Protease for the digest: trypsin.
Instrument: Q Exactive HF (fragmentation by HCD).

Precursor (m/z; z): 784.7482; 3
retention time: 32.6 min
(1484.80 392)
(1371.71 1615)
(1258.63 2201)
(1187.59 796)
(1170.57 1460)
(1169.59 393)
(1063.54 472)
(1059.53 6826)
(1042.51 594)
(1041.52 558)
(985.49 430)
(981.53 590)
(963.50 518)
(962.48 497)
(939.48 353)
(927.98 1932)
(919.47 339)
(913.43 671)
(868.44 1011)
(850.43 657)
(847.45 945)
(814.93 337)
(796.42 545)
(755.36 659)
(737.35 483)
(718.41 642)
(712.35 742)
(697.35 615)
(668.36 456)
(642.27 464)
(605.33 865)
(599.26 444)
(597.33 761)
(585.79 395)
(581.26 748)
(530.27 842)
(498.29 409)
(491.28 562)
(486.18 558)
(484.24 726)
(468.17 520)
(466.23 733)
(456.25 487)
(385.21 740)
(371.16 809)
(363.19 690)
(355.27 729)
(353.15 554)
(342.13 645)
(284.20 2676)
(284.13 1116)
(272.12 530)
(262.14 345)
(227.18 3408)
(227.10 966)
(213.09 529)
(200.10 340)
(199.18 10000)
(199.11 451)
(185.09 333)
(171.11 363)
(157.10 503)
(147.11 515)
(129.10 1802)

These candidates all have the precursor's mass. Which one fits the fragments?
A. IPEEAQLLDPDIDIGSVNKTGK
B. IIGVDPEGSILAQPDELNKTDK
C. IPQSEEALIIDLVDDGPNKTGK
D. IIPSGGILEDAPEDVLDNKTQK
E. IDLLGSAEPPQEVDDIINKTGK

B, i.e. IIGVDPEGSILAQPDELNKTDK.

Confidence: 0.99
Matched peaks:
129.10 → y1-H2O
147.11 → y1
157.10 → int GV
171.11 → int IG
185.09 → int DP-CO
199.11 → int PE-CO
199.18 → a2
200.10 → int AQ
213.09 → int DP
227.10 → int PE
227.18 → b2
262.14 → y2
272.12 → int GVD
284.13 → int PEG
284.20 → b3
342.13 → int DPE
363.19 → y3
371.16 → int PEGS
385.21 → int IGVD
484.24 → int PEGSI
491.28 → y4
498.29 → b5
530.27 → y9++
585.79 → y10-NH3++
597.33 → int PEGSIL
605.33 → y5
697.35 → int PDELNK
718.41 → y6
814.93 → y15++
847.45 → y7
850.43 → b9-H2O
868.44 → b9
919.47 → y17-NH3++
927.98 → y17++
962.48 → y8
981.53 → b10
985.49 → y18++
1041.52 → y9-H2O
1042.51 → y9-NH3
1059.53 → y9
1063.54 → y20++
1169.59 → y10-H2O
1170.57 → y10-NH3
1187.59 → y10
1258.63 → y11
1371.71 → y12
1484.80 → y13